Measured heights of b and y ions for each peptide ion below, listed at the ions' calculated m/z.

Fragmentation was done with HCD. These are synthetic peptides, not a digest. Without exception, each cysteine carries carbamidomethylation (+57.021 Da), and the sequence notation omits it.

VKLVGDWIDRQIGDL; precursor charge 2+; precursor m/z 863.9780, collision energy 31
132.102 4 y1+
228.171 62 b2+
247.129 5 y2+
304.150 2 y3+
341.255 58 b3+
417.234 4 y4+
440.323 16 b4+
497.345 4 b5+
545.293 2 y5+
591.835 1 b10++
612.372 12 b6+
655.864 20 b11++
701.394 27 y6+
712.406 24 b12++
740.917 6 b13++
750.396 3 y13++
798.431 37 b14++
814.444 31 y14++
816.421 21 y7+
911.535 4 b8+
929.505 18 y8+
1026.562 6 b9+
1115.584 41 y9+
1182.663 3 b10+
1230.611 18 y10+
1287.633 100 y11+
1310.722 5 b11+
1386.701 60 y12+
1499.785 49 y13+

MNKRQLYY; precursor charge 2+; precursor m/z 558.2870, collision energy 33
182.081 69 y1+
246.091 24 b2+
329.676 9 b5++
345.145 72 y2+
386.218 26 b6++
435.745 20 y6++
467.750 85 b7++
492.767 44 y7++
530.287 19 b4+
658.345 39 b5+
742.388 41 y5+
771.429 100 b6+
870.483 57 y6+
934.493 46 b7+
984.526 57 y7+

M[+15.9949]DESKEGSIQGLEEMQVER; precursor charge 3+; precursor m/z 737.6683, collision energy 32
175.119 28 y1+
263.070 22 b2+
304.162 17 y2+
331.668 2 y5++
392.112 17 b3+
403.230 22 y3+
440.671 4 b8++
479.144 7 b4+
497.213 4 b9++
517.253 1 y8++
531.289 29 y4+
561.243 7 b10++
589.753 17 b11++
646.295 2 b12++
662.329 50 y5+
710.817 2 b13++
736.282 6 b6+
775.338 3 b14++
791.372 69 y6+
866.930 3 y15++
880.335 21 b8+
910.446 4 y16++
920.414 100 y7+
954.422 2 b17++
974.968 2 y17++
993.419 16 b9+
1032.481 4 y18++
1033.498 21 y8+
1090.520 95 y9+
1121.478 4 b10+
1178.499 8 b11+
1218.578 17 y10+
1291.583 2 b12+
1331.662 1 y11+
1475.716 2 y13+

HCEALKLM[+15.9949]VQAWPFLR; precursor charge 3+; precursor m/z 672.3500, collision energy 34
175.119 56 y1+
266.666 7 y4++
288.203 8 y2+
298.097 44 b2+
426.723 13 b7++
427.139 12 b3+
498.177 24 b4+
500.241 17 b8++
532.324 100 y4+
611.261 41 b5+
649.323 7 b11++
702.895 9 y11++
718.404 58 y5+
739.356 18 b6+
742.363 7 b12++
759.437 7 y12++
789.441 86 y6+
852.440 7 b7+
859.477 12 y14++
917.499 75 y7+
939.492 22 y15++
1016.568 47 y8+
1163.603 15 y9+
1276.687 12 y10+

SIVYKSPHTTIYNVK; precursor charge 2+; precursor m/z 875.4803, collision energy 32
147.113 20 y1+
201.123 88 b2+
246.181 14 y2+
300.192 100 b3+
360.224 18 y3+
463.255 16 b4+
523.287 30 y4+
536.793 11 y9++
557.798 8 b10++
636.372 7 y5+
644.356 18 y11++
678.382 43 b6+
725.888 35 y12++
737.419 13 y6+
752.893 28 b13++
775.422 33 y13++
802.428 13 b14++
838.467 19 y7+
975.526 22 y8+
1072.579 95 y9+
1159.611 81 y10+
1227.673 7 b11+
1287.706 33 y11+
1390.737 9 b12+
1450.769 34 y12+
1549.837 6 y13+

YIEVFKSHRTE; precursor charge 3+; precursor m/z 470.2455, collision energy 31
148.060 7 y1+
271.638 1 y4++
277.155 10 b2+
315.154 2 y5++
379.201 8 y6++
405.209 5 y3+
406.197 3 b3+
452.735 29 y7++
502.270 23 y8++
502.764 11 b8++
542.268 11 y4+
566.791 100 y9++
623.333 40 y10++
629.300 36 y5+
757.395 13 y6+
904.464 13 y7+
1003.532 3 y8+